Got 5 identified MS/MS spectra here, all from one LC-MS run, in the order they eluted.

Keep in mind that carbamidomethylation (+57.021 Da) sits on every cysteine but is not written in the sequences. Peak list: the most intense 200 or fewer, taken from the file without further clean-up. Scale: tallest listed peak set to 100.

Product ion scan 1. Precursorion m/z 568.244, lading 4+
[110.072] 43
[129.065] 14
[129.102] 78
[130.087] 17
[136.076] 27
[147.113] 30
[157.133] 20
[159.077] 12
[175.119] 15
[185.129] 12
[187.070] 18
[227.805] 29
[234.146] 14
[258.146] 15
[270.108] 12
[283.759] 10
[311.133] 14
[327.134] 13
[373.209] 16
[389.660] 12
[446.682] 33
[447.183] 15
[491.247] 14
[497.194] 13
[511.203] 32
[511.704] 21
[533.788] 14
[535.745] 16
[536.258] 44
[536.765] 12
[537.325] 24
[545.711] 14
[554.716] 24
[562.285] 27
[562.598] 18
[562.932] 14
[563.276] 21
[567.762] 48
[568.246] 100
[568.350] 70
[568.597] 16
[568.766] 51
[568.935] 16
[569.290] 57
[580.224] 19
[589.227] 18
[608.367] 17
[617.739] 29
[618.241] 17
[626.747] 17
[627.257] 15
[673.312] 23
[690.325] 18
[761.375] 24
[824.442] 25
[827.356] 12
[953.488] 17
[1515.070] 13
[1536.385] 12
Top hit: HSDHTAENESSGEQAQAEQSK - high, 99%
PTMs: none | Matched intensity: 43% | Taxon: Mus musculus
Fragment ions:
- 110.07: H immonium
- 129.10: y1-H2O
- 130.09: y1-NH3
- 147.11: y1
- 234.15: y2
- 389.66: b7++
- 446.68: b8++
- 447.18: b8++ iso1
- 491.25: y4
- 511.20: b9++
- 511.70: b9++ iso1
- 545.71: b10-H2O++
- 554.72: b10++
- 562.29: y5
- 568.25: precursor++++
- 589.23: b11-H2O++
- 617.74: b12-H2O++
- 618.24: b12-H2O++ iso1
- 626.75: b12++
- 673.31: y6-NH3
- 761.38: y7

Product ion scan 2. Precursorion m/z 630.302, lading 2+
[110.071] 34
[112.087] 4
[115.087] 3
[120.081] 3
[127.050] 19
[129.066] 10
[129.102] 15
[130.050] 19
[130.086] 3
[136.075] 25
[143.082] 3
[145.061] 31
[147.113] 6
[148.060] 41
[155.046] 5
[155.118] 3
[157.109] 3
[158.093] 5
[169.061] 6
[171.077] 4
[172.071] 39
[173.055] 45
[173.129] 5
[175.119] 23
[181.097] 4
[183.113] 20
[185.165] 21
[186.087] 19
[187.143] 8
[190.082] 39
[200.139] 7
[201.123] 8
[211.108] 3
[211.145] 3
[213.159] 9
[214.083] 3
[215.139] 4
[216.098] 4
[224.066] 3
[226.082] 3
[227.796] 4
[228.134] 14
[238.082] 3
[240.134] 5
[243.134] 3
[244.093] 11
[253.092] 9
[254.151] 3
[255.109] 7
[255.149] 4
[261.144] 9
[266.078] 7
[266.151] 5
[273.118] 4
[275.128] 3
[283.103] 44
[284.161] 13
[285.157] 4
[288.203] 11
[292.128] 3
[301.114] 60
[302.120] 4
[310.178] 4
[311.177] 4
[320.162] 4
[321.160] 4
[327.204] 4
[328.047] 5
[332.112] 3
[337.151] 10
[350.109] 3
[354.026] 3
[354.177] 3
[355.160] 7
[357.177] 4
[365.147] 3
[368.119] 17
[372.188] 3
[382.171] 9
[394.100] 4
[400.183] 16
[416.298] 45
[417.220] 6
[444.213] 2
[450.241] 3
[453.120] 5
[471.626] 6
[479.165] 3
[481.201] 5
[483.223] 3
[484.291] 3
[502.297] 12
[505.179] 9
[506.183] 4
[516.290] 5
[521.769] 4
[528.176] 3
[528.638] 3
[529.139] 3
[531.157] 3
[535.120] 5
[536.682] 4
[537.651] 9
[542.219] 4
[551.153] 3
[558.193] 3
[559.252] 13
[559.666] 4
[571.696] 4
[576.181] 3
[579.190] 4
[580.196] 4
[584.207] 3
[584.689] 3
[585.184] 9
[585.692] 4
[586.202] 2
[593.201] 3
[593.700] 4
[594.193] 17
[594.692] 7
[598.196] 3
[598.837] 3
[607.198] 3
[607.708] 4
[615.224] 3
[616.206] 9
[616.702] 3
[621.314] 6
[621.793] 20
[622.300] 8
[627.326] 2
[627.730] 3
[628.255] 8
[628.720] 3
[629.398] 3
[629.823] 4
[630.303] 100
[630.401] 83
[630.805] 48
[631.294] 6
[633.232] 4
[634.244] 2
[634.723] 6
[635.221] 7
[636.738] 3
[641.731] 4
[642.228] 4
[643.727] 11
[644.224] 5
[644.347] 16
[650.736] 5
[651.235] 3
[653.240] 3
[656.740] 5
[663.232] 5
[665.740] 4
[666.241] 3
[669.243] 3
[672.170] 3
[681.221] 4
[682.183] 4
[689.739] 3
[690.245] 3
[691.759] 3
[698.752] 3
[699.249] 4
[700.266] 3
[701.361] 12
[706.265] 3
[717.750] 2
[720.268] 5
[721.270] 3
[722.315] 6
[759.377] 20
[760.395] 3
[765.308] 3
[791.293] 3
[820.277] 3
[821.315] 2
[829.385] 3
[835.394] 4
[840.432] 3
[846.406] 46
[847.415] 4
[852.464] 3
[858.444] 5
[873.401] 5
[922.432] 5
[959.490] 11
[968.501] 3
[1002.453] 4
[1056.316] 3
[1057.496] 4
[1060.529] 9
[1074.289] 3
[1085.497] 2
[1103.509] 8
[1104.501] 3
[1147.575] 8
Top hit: RTEGDYLSYR - fairly high, 90%
PTMs: none | Matched intensity: 19% | Taxon: Mus musculus
Fragment ions:
- 112.09: R-NH3 immonium
- 136.08: Y immonium
- 157.11: y1-H2O
- 158.09: y1-NH3
- 175.12: y1
- 321.16: y2-NH3
- 400.18: y6-NH3++
- 444.21: b4
- 542.22: b5-NH3
- 559.25: b5
- 621.79: precursor-NH3++
- 622.30: precursor-NH3++ iso1
- 630.30: precursor++
- 630.81: precursor++ iso1
- 701.36: y5
- 722.32: b6
- 835.39: b7
- 873.40: y7
- 922.43: b8
- 1002.45: y8
- 1057.50: a9
- 1085.50: b9
- 1103.51: y9

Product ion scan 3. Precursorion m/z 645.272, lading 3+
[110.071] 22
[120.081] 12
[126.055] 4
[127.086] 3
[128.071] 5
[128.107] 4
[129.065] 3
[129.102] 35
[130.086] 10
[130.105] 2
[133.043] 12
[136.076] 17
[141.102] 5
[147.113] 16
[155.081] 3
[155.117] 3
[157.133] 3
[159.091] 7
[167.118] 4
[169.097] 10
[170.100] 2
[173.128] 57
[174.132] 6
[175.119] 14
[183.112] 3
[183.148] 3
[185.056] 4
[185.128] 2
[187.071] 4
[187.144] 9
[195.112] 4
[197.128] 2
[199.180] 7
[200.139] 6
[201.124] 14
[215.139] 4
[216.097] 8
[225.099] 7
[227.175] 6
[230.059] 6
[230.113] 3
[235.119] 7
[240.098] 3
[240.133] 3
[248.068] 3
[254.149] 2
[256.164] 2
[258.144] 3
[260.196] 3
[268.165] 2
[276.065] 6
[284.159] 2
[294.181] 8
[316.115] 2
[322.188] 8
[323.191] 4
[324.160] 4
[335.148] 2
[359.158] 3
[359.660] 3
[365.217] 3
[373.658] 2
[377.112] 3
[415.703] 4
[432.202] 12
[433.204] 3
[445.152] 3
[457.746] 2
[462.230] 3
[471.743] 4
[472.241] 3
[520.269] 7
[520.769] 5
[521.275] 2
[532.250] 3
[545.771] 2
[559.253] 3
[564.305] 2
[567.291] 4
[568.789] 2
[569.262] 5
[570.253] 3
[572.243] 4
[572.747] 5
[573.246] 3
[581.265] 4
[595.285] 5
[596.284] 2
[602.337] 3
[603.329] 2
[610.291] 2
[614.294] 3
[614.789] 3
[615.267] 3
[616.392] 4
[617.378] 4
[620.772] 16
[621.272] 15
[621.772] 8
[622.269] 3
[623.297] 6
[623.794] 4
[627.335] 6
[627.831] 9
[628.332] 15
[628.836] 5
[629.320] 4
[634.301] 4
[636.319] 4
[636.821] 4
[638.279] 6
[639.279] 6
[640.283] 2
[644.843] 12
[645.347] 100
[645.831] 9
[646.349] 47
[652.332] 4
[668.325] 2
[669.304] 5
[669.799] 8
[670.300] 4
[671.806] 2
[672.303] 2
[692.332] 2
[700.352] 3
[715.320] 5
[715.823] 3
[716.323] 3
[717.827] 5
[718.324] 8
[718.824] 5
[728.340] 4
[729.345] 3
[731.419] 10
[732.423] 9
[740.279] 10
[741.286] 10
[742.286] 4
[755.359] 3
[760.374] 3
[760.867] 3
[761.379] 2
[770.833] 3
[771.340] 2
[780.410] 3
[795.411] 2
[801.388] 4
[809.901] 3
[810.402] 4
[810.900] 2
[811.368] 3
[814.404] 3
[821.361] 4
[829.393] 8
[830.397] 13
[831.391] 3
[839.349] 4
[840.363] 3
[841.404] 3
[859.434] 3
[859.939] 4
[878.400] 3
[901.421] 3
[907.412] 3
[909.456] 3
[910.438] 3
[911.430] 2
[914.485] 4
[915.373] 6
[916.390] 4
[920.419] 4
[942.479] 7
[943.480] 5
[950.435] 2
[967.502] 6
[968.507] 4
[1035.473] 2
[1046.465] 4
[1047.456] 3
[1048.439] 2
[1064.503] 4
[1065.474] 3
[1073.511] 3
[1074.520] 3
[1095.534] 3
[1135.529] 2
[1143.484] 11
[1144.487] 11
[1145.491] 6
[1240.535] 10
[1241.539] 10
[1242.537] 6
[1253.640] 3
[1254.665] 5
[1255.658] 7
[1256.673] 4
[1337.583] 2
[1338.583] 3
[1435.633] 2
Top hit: CDTQSSCWEKDATAFK - fairly high, 90%
PTMs: only the fixed ones | Matched intensity: 14% | Taxon: Mus musculus
Fragment ions:
- 120.08: F immonium
- 129.10: y1-H2O
- 130.09: y1-NH3
- 130.11: y1-H2O iso1
- 133.04: a1
- 147.11: y1
- 159.09: W immonium
- 183.11: y3++
- 248.07: a2
- 276.07: b2
- 294.18: y2
- 365.22: y3
- 377.11: b3
- 520.27: y5-NH3
- 521.28: y5-NH3 iso1
- 639.28: precursor-H2O+++
- 652.33: y6
- 671.81: y11++
- 672.30: y11++ iso1
- 715.32: y12++
- 715.82: y12++ iso1
- 716.32: y12++ iso2
- 770.83: y13-NH3++
- 771.34: y13-NH3++ iso1
- 780.41: y7
- 821.36: y14-NH3++
- 878.40: y15-H2O++
- 909.46: y8
- 1095.53: y9
Probably co-isolated: TVTIENHPHLPPPPMCSVHPCR, charge 4, m/z 644.81; its peaks: y1 175.12, b2 201.12, y2 335.15, y3 432.20, y4 569.26, y5 668.33, y6 755.36, y9 1143.48, y10 1240.54, y11 1337.58

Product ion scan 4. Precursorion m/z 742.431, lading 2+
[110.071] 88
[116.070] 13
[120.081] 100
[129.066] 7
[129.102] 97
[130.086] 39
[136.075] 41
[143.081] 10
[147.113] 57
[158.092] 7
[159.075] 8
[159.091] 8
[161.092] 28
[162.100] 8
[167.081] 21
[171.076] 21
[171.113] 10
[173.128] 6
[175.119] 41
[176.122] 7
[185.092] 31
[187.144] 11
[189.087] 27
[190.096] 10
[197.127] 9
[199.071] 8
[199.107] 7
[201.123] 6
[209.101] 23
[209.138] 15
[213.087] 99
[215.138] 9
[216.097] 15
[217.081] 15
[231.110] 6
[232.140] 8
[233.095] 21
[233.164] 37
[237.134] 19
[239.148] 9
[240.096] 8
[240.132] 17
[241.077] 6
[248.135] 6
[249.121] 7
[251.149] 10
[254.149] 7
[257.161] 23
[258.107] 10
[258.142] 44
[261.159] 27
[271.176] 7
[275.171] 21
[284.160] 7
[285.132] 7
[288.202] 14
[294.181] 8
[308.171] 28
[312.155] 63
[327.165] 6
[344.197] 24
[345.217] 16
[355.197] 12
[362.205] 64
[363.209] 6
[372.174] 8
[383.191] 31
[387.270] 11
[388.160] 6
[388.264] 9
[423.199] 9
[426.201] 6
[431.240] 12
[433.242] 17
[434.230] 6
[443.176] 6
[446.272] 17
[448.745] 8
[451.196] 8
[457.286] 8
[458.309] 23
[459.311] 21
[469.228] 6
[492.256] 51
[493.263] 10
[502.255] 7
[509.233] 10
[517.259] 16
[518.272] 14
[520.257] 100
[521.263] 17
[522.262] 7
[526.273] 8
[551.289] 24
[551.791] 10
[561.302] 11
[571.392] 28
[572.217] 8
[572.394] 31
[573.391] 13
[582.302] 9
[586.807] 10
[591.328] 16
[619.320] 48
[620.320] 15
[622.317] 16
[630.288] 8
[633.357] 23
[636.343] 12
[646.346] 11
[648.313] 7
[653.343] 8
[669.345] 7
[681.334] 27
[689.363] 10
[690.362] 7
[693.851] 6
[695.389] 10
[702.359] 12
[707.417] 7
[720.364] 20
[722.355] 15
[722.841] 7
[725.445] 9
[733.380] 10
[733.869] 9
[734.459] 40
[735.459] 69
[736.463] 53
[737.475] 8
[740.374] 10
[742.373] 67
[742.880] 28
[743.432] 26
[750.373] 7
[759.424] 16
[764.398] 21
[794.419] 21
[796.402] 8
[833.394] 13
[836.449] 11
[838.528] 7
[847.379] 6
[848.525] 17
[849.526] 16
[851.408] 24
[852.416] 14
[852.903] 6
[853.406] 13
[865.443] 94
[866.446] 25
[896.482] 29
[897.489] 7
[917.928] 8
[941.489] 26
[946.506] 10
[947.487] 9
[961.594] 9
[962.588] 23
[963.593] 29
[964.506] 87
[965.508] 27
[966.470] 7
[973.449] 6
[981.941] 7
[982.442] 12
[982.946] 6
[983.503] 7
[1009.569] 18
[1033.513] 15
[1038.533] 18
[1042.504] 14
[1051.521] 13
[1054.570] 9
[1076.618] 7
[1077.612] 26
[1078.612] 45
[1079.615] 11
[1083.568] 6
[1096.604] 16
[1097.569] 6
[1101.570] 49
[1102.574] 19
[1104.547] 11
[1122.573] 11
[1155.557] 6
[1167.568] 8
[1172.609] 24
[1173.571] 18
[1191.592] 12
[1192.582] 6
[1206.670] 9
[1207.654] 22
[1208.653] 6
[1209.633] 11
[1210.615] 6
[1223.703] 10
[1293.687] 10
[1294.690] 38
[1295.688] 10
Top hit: LFTILHLEEIQK - high, 99%
PTMs: none | Matched intensity: 21% | Taxon: Mus musculus
Fragment ions:
- 110.07: H immonium
- 120.08: F immonium
- 129.10: y1-H2O
- 130.09: y1-NH3
- 147.11: y1
- 233.16: a2
- 257.16: y2-H2O
- 258.14: y2-NH3
- 261.16: b2
- 275.17: y2
- 344.20: b3-H2O
- 362.21: b3
- 363.21: b3 iso1
- 372.17: int(LEE)
- 448.75: y7++
- 509.23: int(HLEE)
- 646.35: y5
- 707.42: b6-H2O
- 759.42: y6
- 896.48: y7
- 897.49: y7 iso1
- 1009.57: y8
- 1096.60: b9
- 1206.67: y10-NH3
- 1223.70: y10
Probably co-isolated: LKTQPTDEEMLFIYSHFK, charge 3, m/z 743.04; its peaks: y2 294.18, y3 431.24, y4 518.27, y5 681.33, y6 794.42, y7 941.49, b9 1042.50, y8 1054.57

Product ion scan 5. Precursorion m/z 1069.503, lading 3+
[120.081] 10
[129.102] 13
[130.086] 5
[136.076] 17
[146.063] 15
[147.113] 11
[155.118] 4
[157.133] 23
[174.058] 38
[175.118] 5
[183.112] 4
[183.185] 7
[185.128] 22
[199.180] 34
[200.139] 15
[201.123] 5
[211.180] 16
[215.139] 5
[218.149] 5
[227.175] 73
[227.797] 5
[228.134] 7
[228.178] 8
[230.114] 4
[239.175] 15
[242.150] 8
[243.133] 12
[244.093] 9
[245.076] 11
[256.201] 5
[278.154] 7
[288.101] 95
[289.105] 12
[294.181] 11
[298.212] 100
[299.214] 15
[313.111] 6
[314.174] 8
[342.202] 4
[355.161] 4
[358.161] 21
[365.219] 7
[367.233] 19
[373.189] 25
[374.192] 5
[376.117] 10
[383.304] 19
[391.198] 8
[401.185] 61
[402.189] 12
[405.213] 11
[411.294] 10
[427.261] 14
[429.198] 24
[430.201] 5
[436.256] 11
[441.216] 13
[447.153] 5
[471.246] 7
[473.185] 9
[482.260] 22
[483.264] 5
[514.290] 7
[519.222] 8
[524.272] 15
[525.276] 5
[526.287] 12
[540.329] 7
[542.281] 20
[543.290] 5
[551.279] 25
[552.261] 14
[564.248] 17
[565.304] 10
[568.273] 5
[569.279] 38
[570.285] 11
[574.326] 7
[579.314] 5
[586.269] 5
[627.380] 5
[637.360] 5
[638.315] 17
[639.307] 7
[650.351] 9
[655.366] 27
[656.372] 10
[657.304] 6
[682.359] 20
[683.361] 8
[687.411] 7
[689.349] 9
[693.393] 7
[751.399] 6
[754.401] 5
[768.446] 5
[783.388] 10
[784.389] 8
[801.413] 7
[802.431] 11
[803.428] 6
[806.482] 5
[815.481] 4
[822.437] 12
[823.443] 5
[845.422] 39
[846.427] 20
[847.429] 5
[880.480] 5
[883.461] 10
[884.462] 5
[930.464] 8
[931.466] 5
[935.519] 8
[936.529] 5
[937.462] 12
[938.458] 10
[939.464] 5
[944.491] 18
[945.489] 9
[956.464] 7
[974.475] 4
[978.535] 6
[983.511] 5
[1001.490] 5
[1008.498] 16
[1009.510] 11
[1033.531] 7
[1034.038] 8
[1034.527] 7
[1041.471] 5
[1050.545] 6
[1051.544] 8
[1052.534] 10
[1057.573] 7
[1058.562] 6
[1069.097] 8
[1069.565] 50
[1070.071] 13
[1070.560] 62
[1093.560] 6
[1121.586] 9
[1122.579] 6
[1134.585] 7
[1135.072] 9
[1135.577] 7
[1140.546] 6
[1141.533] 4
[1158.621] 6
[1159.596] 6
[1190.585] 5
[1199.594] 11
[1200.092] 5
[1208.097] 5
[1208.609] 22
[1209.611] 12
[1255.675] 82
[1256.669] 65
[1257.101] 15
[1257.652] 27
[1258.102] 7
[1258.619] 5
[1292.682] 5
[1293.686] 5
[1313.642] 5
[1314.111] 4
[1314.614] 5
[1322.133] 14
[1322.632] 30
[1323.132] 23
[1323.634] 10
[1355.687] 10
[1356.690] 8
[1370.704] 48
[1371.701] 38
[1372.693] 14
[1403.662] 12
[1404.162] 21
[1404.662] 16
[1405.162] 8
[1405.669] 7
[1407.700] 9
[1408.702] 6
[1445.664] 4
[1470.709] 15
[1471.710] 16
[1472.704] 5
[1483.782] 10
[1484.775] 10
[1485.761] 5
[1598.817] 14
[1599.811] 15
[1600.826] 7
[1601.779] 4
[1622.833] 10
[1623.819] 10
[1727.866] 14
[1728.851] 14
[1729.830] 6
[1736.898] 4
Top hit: (ac)-MNLYMDEMATTQISKDELDELKEAFAK - high, 98%
PTMs: acetylation on the N-terminus | Matched intensity: 26% | Taxon: Mus musculus
Fragment ions:
- 120.08: F immonium
- 129.10: y1-H2O
- 130.09: y1-NH3
- 136.08: Y immonium
- 146.06: a1
- 147.11: y1
- 174.06: b1
- 183.11: y3++
- 200.14: y2-H2O
- 201.12: y2-NH3
- 218.15: y2
- 288.10: b2
- 289.11: b2 iso1
- 358.16: int(DEL)
- 365.22: y3
- 373.19: a3
- 374.19: a3 iso1
- 376.12: int(MDE)
- 391.20: int(NLY)
- 401.19: b3
- 402.19: b3 iso1
- 436.26: y4
- 447.15: int(DEMA)
- 471.25: int(LDEL)
- 473.19: int(DELD)
- 564.25: b4
- 565.30: y5
- 693.39: y6
- 806.48: y7
- 935.52: y8
- 936.53: y8 iso1
- 1033.53: y18++
- 1034.04: y18++ iso1
- 1050.55: y9
- 1134.59: y20++
- 1190.59: y21-NH3++
- 1292.68: y11
- 1293.69: y11 iso1
- 1322.13: y23++
- 1322.63: y23++ iso1
- 1323.13: y23++ iso2
- 1323.63: y23++ iso3
- 1403.66: y24++
- 1404.16: y24++ iso1
- 1404.66: y24++ iso2
- 1405.16: y24++ iso3
- 1407.70: y12
- 1408.70: y12 iso1
- 1622.83: y14
Probably co-isolated: LLAIEDIDPTLVYIQYMK, charge 2, m/z 1069.58; its peaks: b2 227.18, y2 278.15, b3 298.21, b4 411.29, y3 441.22, y4 569.28, b6 655.37, y5 682.36, b7 768.45, y6 845.42, y7 944.49, y8 1057.57, y9 1158.62, y10 1255.68, y11 1370.70, y12 1483.78, y13 1598.82, y14 1727.87

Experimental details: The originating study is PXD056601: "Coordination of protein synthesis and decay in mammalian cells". Origin (species): Mus musculus. The proteins underwent trypsin digestion. The peptide ions were fragmented by HCD; the mass spectrometer was Orbitrap Exploris 480.